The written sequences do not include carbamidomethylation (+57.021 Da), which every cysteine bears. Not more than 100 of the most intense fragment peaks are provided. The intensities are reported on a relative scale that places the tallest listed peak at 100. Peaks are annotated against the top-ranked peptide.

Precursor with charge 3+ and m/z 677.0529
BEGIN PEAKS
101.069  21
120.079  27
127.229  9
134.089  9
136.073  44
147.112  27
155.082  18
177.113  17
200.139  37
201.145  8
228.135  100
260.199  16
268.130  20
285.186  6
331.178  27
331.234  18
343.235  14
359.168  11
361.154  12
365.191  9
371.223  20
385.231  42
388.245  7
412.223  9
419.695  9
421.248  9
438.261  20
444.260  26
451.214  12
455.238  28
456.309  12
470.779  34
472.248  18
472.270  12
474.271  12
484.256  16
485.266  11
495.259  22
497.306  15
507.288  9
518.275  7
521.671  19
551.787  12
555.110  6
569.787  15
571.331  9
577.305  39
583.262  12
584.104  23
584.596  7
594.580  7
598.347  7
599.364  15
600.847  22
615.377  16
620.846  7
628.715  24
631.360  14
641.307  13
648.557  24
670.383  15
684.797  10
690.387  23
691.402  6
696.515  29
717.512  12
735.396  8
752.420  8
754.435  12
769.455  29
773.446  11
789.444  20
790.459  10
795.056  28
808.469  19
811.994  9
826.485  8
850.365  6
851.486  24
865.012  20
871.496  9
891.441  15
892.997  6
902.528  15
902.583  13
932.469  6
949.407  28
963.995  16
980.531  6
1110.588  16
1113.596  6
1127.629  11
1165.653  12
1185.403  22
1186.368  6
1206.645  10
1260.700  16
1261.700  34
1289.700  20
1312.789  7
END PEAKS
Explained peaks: 120.079: imm. F; 147.112: y1; 200.139: a2; 228.135: b2; 260.199: y2; 268.130: b3-NH3; 331.234: y3; 359.168: int PGGF; 385.231: b7++; 485.266: b5; 577.305: y5; 598.347: b6; 620.846: b12++; 670.383: b13++; 690.387: y6; 752.420: b7-NH3; 769.455: b7; 789.444: y7; 892.997: y17-NH3++; 902.528: y8; 1110.588: b11-NH3; 1127.629: b11; 1260.700: y12
Suggested sequence: NLGSLLK[Carbamyl]PGGFLVIMDALK, very likely, 90%
Modifications: carbamylation on K7 | Molecular formula: C93H157N23O25S | Calculated monoisotopic mass: 2028.1442 Da | Mass error: -3.6 ppm | Bonds covered: 11 of 18 | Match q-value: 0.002 | From protein: Nicotinamide N-methyltransferase (NNMT, P40261) | Location: 182-200 | Measured neutral mass: 2028.137 Da | Residues the ladder does not order: N1-L2, G3-L5, P8-F11, M15-D16

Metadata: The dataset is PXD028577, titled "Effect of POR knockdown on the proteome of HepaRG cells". Taxon: Homo sapiens. Sample details: strain: HepaRG; material: differentiated HepaRG cells; genotype: vector control. Enzyme: trypsin. Spectra were acquired on 6550 iFunnel Q-TOF LC/MS.